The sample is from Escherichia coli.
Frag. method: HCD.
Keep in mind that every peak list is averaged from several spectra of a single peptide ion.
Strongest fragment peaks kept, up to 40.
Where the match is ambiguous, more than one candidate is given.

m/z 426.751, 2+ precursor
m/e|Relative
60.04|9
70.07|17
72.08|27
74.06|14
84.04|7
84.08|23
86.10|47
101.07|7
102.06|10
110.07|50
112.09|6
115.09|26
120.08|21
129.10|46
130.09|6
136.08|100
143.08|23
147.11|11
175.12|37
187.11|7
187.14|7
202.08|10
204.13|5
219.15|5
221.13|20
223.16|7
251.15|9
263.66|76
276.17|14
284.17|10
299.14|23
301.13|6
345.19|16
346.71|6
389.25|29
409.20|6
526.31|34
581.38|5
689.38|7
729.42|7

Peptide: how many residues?
The peptide has 8 residues.

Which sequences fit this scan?
AAEALIHK (confidence 99%)

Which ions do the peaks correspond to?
{"147.11": "y1", "284.17": "y2", "581.38": "y5", "143.08": "b2", "129.10": "y1-H2O", "130.09": "y1-NH3", "346.71": "y6-H2O²⁺", "115.09": "a2", "84.04": "immonium E-H2O", "84.08": "immonium K-NH3", "86.10": "immonium L/I", "102.06": "immonium E", "110.07": "immonium H"}

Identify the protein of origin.
Protein PhoH (phoH, P0A9K1), residues 187 to 194.

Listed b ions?
b2.

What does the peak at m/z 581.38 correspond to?
You are looking at y5 at m/z 581.38, which corresponds to the last 5 residues (ALIHK), charge 1+.